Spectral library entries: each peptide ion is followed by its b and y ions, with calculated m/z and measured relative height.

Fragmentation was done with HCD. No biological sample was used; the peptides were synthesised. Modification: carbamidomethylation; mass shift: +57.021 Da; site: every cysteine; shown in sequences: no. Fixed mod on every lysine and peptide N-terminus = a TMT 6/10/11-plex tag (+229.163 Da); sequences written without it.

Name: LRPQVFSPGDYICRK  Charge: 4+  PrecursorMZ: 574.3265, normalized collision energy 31
250.181	4	b2²⁺
376.276	8	y1
413.224	4	y8³⁺
484.781	96	y5²⁺
499.355	2	b2
529.321	8	b7²⁺
606.359	4	b9²⁺
619.332	17	y8²⁺
640.344	2	b14³⁺
662.848	13	y9²⁺
663.872	100	b10²⁺
736.382	15	y10²⁺
745.404	17	b11²⁺
785.916	4	y11²⁺
801.946	4	b12²⁺
898.472	2	y13²⁺
1057.636	2	b7

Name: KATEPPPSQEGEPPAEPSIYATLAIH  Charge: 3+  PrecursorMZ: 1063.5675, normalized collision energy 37
156.077	67	y1
269.161	16	y2
329.736	2	b2²⁺
340.198	11	y3
380.260	7	b3²⁺
444.781	24	b4²⁺
453.282	4	y4
493.308	91	b5²⁺
541.834	22	b6²⁺
554.330	5	y5
587.428	18	b1
590.361	2	b7²⁺
625.367	7	y6
633.877	12	b8²⁺
658.465	9	b2
691.869	2	y13²⁺
697.906	10	b9²⁺
740.396	23	y14²⁺
759.513	16	b3
762.427	16	b10²⁺
788.430	7	y7
790.938	13	b11²⁺
855.459	43	b12²⁺
888.555	100	b4
903.986	2	b13²⁺
985.608	17	b5
988.546	2	y9
1052.552	4	b16²⁺
1085.599	12	y10
1285.679	2	y12
1382.731	3	y13
1479.784	9	y14
1580.868	2	b11
1709.911	7	b12

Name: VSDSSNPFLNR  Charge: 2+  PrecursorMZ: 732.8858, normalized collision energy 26
175.119	30	y1
289.162	6	y2
329.239	43	b1
402.246	4	y3
416.271	9	b2
531.298	100	b3
549.314	2	y4
618.330	6	b4
646.367	17	y5
705.362	9	b5
760.410	4	y6
819.405	53	b6
847.442	6	y7
916.457	3	b7
934.474	94	y8
1049.501	8	y9
1063.526	14	b8
1136.533	53	y10
1176.610	12	b9
1290.653	16	b10

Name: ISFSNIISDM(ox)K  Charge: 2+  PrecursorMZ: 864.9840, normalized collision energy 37
343.254	100	b1
376.276	47	y1
430.286	72	b2
523.311	32	y2
577.355	36	b3
638.338	6	y3
664.387	34	b4
725.370	15	y4
778.430	92	b5
838.454	9	y5
891.514	70	b6
951.538	2	y6
1004.598	40	b7
1065.581	2	y7
1091.630	11	b8
1152.613	4	y8
1206.657	45	b9
1386.714	6	y10

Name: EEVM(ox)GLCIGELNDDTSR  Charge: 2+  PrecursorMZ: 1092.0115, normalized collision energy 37
175.119	24	y1
262.151	9	y2
359.213	55	b1
363.199	94	y3
478.226	61	y4
488.255	100	b2
587.324	50	b3
593.253	7	y5
707.295	9	y6
734.359	8	b4
791.381	9	b5
820.380	24	y7
904.465	8	b6
949.422	4	y8
1006.444	25	y9
1064.495	7	b7
1119.528	9	y10
1279.558	11	y11
1449.664	12	y13

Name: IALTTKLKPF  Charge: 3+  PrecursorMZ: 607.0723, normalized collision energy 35
263.139	55	y2
343.254	100	b1
414.291	53	b2
527.375	29	b3
543.868	45	b6²⁺
545.873	16	y5²⁺
596.397	16	y6²⁺
600.410	37	b7²⁺
620.397	21	y3
628.423	13	b4
646.921	24	y7²⁺
703.463	18	y8²⁺
729.471	5	b5
733.481	13	y4
738.981	63	y9²⁺
779.039	11	b8²⁺

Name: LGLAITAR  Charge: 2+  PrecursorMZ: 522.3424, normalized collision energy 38
175.119	100	y1
246.156	10	y2
343.254	31	b1
347.204	10	y3
400.276	27	b2
460.288	6	y4
513.360	45	b3
531.325	14	y5
584.397	95	b4
644.409	9	y6
697.481	61	b5
701.430	69	y7
798.529	34	b6
869.566	21	b7

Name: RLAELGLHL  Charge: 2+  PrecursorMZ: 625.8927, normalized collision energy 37
132.102	1	y1
269.161	100	y2
350.221	6	b4²⁺
382.245	4	y3
386.271	9	b1
406.763	3	b5²⁺
435.274	32	b6²⁺
439.266	6	y4
491.816	31	b7²⁺
499.355	2	b2
552.350	6	y5
560.345	35	b8²⁺
699.435	16	b4
752.430	1	y7
812.519	6	b5
865.514	1	y8
869.541	46	b6
982.625	63	b7